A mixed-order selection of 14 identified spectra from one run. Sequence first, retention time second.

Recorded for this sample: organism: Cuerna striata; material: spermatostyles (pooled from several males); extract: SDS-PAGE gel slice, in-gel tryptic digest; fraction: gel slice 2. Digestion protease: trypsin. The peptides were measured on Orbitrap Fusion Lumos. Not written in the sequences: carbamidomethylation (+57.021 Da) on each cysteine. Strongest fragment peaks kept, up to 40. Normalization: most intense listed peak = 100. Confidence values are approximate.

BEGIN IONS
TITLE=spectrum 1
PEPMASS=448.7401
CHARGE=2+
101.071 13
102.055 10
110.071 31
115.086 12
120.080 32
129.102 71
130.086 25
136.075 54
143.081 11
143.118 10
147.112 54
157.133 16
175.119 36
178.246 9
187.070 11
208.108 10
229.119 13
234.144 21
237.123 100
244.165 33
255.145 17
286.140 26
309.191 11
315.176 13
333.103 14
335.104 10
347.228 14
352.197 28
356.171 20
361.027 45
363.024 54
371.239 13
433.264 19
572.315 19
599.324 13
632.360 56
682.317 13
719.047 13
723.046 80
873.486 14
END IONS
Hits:
#1 TYGEVLSK - almost certain
Annotated peaks: Imm-E at 102.06; y1-H2O at 129.10; y1-NH3 at 130.09; Imm-Y at 136.08; y1 at 147.11; y2 at 234.14; a2 at 237.12; internal-GEV at 286.14; y3 at 347.23; y6 at 632.36
Eluted at 43.3 min

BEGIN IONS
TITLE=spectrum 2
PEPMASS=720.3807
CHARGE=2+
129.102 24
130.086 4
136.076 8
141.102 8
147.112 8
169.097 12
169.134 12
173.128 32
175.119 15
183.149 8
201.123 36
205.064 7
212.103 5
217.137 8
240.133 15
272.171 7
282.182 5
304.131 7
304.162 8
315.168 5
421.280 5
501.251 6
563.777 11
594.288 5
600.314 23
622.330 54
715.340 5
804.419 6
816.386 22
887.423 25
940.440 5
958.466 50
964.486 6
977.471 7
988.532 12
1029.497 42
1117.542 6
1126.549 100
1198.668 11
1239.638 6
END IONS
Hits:
#1 TVLPAAATDVYYR - almost certain
Annotated peaks: Imm-Y at 136.08; internal-PA-CO at 141.10; internal-PA at 169.10; a2 at 173.13; y1 at 175.12; b2 at 201.12; internal-PAA at 240.13; internal-LPA at 282.18; internal-AAAT at 315.17; y3 at 501.25; y10++ at 563.78; y4 at 600.31; y5 at 715.34; y6 at 816.39; y7 at 887.42; y8-H2O at 940.44; y8 at 958.47; y9 at 1029.50; y10 at 1126.55; y11 at 1239.64
Eluted at 74.0 min

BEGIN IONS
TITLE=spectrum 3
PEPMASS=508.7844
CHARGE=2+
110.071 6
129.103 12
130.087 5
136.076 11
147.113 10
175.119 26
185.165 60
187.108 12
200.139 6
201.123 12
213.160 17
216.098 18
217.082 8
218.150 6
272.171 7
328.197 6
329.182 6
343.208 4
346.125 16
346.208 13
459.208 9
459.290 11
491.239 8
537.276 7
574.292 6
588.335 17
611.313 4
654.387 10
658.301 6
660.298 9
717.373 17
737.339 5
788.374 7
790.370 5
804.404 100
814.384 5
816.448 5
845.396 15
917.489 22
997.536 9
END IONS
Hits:
#1 VLSEEIQAK - almost certain
Annotated peaks: y1-H2O at 129.10; y1-NH3 at 130.09; y1 at 147.11; a2 at 185.17; y2-H2O at 200.14; y2-NH3 at 201.12; b2 at 213.16; internal-SE at 217.08; y2 at 218.15; y3-H2O at 328.20; y3-NH3 at 329.18; internal-SEE at 346.13; y3 at 346.21; internal-LSEE at 459.21; y4 at 459.29; y5 at 588.34; y6 at 717.37; y7 at 804.40; y8 at 917.49
Eluted at 44.3 min

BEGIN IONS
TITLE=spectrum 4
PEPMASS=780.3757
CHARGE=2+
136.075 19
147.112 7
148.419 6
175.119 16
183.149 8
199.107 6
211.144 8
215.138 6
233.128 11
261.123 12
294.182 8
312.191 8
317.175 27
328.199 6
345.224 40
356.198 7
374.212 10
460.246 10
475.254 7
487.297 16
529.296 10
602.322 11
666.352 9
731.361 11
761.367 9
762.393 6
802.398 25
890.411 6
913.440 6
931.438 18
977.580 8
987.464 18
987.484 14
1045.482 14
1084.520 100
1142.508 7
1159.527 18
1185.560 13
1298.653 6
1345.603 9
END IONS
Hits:
#1 LTWNNEAEDIAQR - almost certain
Annotated peaks: y1 at 175.12; b2 at 215.14; y3 at 374.21; y4 at 487.30; y5 at 602.32; y6 at 731.36; y7 at 802.40; y8-H2O at 913.44; y8 at 931.44; y9 at 1045.48; y10-NH3 at 1142.51; y10 at 1159.53; y11 at 1345.60
Eluted at 69.6 min

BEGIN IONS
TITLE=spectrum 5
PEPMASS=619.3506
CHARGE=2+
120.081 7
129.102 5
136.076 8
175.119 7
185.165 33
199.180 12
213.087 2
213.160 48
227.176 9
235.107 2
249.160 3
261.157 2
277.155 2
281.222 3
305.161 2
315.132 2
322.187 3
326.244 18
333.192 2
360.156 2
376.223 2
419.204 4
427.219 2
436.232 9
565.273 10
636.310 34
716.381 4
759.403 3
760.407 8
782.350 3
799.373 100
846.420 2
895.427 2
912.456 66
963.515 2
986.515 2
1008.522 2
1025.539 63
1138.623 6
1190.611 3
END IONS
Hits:
#1 VLLLYAENFR - almost certain
Annotated peaks: Imm-F at 120.08; Imm-Y at 136.08; y1 at 175.12; a2 at 185.17; internal-LL-CO at 199.18; b2 at 213.16; internal-LL at 227.18; internal-YA at 235.11; internal-LY-CO at 249.16; internal-LY at 277.16; y2-NH3 at 305.16; internal-AEN at 315.13; y2 at 322.19; b3 at 326.24; y3-NH3 at 419.20; y3 at 436.23; y4 at 565.27; y5 at 636.31; y6-NH3 at 782.35; y6 at 799.37; y7-NH3 at 895.43; y7 at 912.46; y8-NH3 at 1008.52; y8 at 1025.54; y9 at 1138.62
Eluted at 88.7 min

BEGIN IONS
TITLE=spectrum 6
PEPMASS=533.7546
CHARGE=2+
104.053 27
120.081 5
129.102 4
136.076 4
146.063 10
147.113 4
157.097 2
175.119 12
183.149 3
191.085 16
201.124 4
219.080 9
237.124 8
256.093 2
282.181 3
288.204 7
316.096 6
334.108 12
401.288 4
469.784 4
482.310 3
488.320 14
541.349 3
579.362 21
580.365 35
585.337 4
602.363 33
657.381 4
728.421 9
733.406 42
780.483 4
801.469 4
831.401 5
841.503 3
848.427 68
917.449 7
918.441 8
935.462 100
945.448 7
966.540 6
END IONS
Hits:
#1 MSDMNSILR - almost certain
Annotated peaks: Imm-M at 104.05; y1 at 175.12; a2 at 191.09; internal-SI at 201.12; b2 at 219.08; y2 at 288.20; b3-H2O at 316.10; b3 at 334.11; y3 at 401.29; y4 at 488.32; y5-NH3 at 585.34; y5 at 602.36; y6 at 733.41; y7-NH3 at 831.40; y7 at 848.43; y8-H2O at 917.45; y8-NH3 at 918.44; y8 at 935.46
Eluted at 63.7 min

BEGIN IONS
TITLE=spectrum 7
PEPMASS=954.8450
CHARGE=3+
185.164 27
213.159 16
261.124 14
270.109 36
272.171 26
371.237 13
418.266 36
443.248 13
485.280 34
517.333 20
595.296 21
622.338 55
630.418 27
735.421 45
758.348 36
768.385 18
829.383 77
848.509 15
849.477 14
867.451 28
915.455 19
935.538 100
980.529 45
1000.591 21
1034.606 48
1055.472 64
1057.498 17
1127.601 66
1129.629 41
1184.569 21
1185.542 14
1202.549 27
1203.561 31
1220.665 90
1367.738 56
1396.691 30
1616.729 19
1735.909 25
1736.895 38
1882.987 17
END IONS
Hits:
#1 LVTEVTSHLFPGDVFGEVSLLHNVPR - almost certain
Annotated peaks: a2 at 185.16; b2 at 213.16; internal-PGD at 270.11; y2 at 272.17; y3 at 371.24; b4 at 443.25; y4 at 485.28; y5 at 622.34; y6 at 735.42; y7 at 848.51; b8 at 867.45; y8 at 935.54; b9 at 980.53; y9 at 1034.61; b10 at 1127.60; y11 at 1220.67; y12 at 1367.74; b13 at 1396.69; y16 at 1735.91; y17 at 1882.99
Eluted at 108.5 min

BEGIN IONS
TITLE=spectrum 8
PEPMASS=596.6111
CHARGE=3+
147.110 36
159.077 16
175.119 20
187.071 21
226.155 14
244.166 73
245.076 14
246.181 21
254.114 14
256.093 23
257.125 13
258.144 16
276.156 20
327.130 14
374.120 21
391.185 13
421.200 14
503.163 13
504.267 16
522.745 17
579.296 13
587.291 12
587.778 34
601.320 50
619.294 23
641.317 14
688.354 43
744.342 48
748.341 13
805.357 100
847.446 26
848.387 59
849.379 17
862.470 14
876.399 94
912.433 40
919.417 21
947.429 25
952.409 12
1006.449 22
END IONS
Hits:
#1 LKDEEEPAAGEDEEVK - almost certain
Annotated peaks: y1 at 147.11; internal-GE-CO at 159.08; internal-GE at 187.07; internal-DE at 245.08; y2 at 246.18; internal-DEE at 374.12; b7++ at 421.20; internal-DEEE at 503.16; y4 at 504.27; y10++ at 522.75; y5 at 619.29; b6 at 744.34; y6 at 748.34; y7 at 805.36; y8 at 876.40; b8 at 912.43; y9 at 947.43
Eluted at 38.6 min

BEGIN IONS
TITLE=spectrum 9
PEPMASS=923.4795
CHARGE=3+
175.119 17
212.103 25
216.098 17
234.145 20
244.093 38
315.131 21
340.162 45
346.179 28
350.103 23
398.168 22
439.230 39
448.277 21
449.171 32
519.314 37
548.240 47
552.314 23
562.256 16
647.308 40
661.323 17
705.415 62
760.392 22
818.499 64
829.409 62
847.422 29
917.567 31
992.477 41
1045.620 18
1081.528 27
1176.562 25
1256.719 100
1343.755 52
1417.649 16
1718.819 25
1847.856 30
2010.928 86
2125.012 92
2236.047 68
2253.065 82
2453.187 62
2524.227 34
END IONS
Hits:
#1 VVM(ox)SDVLSYAACLSPNQVISVATLSK - almost certain
Annotated peaks: internal-PN at 212.10; y2 at 234.15; internal-PNQ at 340.16; b3 at 346.18; internal-M(ox)SD at 350.10; internal-PNQV at 439.23; y4 at 448.28; internal-VM(ox)SD at 449.17; y5 at 519.31; b5 at 548.24; internal-PNQVI at 552.31; b6 at 647.31; y7 at 705.42; b7 at 760.39; y8 at 818.50; b8-H2O at 829.41; b8 at 847.42; y9 at 917.57; b9-H2O at 992.48; y10 at 1045.62; b10 at 1081.53; y12 at 1256.72; y13 at 1343.76
Eluted at 110.1 min

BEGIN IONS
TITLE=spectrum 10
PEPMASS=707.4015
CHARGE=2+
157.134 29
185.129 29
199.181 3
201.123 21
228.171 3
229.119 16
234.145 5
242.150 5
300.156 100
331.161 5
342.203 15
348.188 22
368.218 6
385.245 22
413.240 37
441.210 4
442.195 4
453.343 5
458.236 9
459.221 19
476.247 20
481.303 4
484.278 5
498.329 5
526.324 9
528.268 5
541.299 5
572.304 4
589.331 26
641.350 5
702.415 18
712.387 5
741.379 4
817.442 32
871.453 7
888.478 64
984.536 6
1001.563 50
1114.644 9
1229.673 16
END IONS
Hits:
#1 ALDILADILQNSK - almost certain
Annotated peaks: a2 at 157.13; b2 at 185.13; internal-LD-CO at 201.12; internal-LD at 229.12; y2 at 234.15; internal-LQ at 242.15; b3 at 300.16; y3-NH3 at 331.16; internal-LDI at 342.20; y3 at 348.19; a4 at 385.25; b4 at 413.24; y4-H2O at 458.24; y4-NH3 at 459.22; y4 at 476.25; a5 at 498.33; b5 at 526.32; y5-NH3 at 572.30; y5 at 589.33; y6 at 702.42; b7 at 712.39; y7 at 817.44; y8-NH3 at 871.45; y8 at 888.48; y9-NH3 at 984.54; y9 at 1001.56; y10 at 1114.64; y11 at 1229.67
Eluted at 110.4 min

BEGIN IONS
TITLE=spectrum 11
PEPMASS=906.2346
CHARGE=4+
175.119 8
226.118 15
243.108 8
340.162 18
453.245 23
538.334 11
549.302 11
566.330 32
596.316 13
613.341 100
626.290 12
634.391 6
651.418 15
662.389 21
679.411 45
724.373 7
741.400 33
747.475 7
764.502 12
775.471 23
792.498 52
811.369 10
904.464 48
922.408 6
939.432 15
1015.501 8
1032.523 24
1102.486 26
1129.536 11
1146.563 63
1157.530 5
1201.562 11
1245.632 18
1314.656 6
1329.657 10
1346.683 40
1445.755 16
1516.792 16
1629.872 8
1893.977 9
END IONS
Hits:
#1 LPQNLLLPQGSQQGQQYVLAVTVNQYQPNQVR - almost certain
Annotated peaks: y1 at 175.12; internal-PQ at 226.12; internal-QN at 243.11; internal-PQN at 340.16; b4 at 453.25; a5 at 538.33; b5-NH3 at 549.30; b5 at 566.33; y5-NH3 at 596.32; y5 at 613.34; internal-PQGSQQ at 626.29; a6 at 651.42; b6-NH3 at 662.39; b6 at 679.41; y6-NH3 at 724.37; y6 at 741.40; a7 at 764.50; b7-NH3 at 775.47; b7 at 792.50; y7 at 904.46; y8-NH3 at 1015.50; y8 at 1032.52; y9-NH3 at 1129.54; y9 at 1146.56; y10 at 1245.63; y11-NH3 at 1329.66; y11 at 1346.68; y12 at 1445.76; y13 at 1516.79; y14 at 1629.87; b17 at 1893.98
Eluted at 102.0 min

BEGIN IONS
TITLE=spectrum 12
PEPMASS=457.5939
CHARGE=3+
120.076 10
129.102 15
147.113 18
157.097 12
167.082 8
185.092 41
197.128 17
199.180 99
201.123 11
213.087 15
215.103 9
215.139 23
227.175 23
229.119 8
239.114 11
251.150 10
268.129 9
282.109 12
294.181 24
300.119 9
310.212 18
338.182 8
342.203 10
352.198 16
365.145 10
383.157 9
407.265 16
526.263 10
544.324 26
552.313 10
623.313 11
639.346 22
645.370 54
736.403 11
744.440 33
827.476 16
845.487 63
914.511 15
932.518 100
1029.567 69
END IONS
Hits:
#1 LLDPSTVTHLFK - almost certain
Annotated peaks: y1-H2O at 129.10; y1 at 147.11; internal-PS-CO at 157.10; internal-PS-H2O at 167.08; internal-PS at 185.09; a2 at 199.18; internal-TV at 201.12; internal-DP at 213.09; b2 at 227.18; internal-LD at 229.12; internal-TH at 239.11; internal-HL at 251.15; internal-DPS-H2O at 282.11; y2 at 294.18; internal-DPS at 300.12; internal-VTH at 338.18; b3 at 342.20; internal-THL at 352.20; y3 at 407.27; y4 at 544.32; internal-PSTVTH at 623.31; y5 at 645.37; y6 at 744.44; y7-H2O at 827.48; y7 at 845.49; y8-H2O at 914.51; y8 at 932.52; y9 at 1029.57
Eluted at 87.2 min

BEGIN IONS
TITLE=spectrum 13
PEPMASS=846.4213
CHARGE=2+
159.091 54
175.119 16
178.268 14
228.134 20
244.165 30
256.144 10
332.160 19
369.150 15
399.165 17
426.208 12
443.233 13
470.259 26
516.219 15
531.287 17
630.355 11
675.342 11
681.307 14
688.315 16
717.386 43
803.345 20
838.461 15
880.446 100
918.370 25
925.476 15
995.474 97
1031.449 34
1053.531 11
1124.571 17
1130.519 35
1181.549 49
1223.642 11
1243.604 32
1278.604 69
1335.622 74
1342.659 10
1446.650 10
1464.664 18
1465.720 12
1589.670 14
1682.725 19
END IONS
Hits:
#1 FTTVIVLDDNMPGNR - almost certain
Annotated peaks: y1 at 175.12; b3-H2O at 332.16; y4-NH3 at 426.21; y4 at 443.23; y6 at 688.32; y7 at 803.35; y8 at 918.37; y9 at 1031.45; y10 at 1130.52; y11 at 1243.60; y12 at 1342.66
Eluted at 86.0 min

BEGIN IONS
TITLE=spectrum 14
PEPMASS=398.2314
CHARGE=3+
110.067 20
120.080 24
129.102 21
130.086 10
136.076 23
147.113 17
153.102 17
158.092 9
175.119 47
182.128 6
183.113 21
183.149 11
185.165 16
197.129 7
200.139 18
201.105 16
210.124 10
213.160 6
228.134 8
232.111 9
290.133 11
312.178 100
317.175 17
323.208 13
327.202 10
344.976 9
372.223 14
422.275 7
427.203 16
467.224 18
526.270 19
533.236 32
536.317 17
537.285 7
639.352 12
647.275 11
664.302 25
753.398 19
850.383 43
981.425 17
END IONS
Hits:
#1 QVLVNLVDHR - almost certain
Annotated peaks: y1-NH3 at 158.09; y1 at 175.12; internal-VL-CO at 185.17; a2 at 200.14; b2-H2O at 210.12; internal-VL at 213.16; b2 at 228.13; y2 at 312.18; b3-H2O at 323.21; internal-LVN at 327.20; b4-H2O at 422.28; y3 at 427.20; y4 at 526.27; b5-H2O at 536.32; y5 at 639.35; y6 at 753.40
Eluted at 62.7 min